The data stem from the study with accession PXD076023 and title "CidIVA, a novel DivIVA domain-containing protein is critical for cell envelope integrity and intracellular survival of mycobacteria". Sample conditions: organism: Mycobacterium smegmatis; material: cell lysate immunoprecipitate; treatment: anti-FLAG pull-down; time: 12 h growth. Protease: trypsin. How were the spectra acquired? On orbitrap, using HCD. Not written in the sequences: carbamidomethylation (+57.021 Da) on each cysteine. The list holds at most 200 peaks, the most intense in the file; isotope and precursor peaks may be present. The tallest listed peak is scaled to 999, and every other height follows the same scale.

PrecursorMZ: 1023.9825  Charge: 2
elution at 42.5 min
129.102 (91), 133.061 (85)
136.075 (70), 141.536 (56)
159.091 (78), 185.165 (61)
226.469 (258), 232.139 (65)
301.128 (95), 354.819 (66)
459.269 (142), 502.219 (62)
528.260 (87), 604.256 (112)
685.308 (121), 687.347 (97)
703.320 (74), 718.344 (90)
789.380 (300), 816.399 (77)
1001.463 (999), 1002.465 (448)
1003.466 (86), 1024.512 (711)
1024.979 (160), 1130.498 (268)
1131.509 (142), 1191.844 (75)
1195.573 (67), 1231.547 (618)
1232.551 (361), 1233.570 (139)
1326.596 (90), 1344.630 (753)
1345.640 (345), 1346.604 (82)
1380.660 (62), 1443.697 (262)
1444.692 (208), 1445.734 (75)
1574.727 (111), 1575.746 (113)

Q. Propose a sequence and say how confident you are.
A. GWGATMVLTEPDAGSDVGAGR (very high, 99%)

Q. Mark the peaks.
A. 232.139 y(2), 459.269 y(5), 718.344 y(8), 789.380 y(9), 1001.463 y(11), 1130.498 y(12), 1231.547 y(13), 1344.630 y(14), 1443.697 y(15), 1574.727 y(16), 301.128 b(3), 604.256 b(6), 703.320 b(7), 816.399 b(8), 685.308 b(7)-H2O, 159.091 W immonium, 1002.465 y(11) 13C, 1003.466 y(11) 13C2, 1131.509 y(12) 13C, 1232.551 y(13) 13C, 1345.640 y(14) 13C, 1444.692 y(15) 13C

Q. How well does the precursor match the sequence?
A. The calculated m/z is 1023.9811, so the error is +1.4 ppm.